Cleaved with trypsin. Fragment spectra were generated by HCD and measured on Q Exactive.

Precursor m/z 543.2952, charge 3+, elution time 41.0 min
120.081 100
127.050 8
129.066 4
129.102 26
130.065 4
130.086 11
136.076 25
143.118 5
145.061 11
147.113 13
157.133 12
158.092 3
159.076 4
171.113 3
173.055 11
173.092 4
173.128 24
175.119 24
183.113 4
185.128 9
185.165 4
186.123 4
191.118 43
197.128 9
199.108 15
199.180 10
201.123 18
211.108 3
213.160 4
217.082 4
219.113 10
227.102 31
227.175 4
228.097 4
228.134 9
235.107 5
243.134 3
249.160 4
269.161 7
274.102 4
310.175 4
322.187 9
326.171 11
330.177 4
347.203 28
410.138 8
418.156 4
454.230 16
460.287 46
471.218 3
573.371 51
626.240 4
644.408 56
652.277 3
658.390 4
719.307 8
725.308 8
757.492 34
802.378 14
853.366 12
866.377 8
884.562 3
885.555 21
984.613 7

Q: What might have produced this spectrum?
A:
1. GDTGSPEVQIAILTAR, probability 99%

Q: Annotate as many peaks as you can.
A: [(145.061, "a2"), (158.092, "y1-NH3"), (173.055, "b2"), (175.119, "y1"), (274.102, "b3"), (326.171, "internal PEV"), (330.177, "y3-NH3"), (347.203, "y3"), (418.156, "b5"), (454.230, "internal PEVQ"), (460.287, "y4"), (573.371, "y5"), (626.240, "b7-H2O"), (644.408, "y6"), (725.308, "b8-H2O"), (757.492, "y7"), (853.366, "b9-H2O"), (885.555, "y8"), (984.613, "y9")]

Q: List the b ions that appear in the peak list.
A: b2, b3 and b5.

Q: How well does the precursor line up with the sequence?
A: Error +3.7 ppm vs. calculated m/z 543.2932.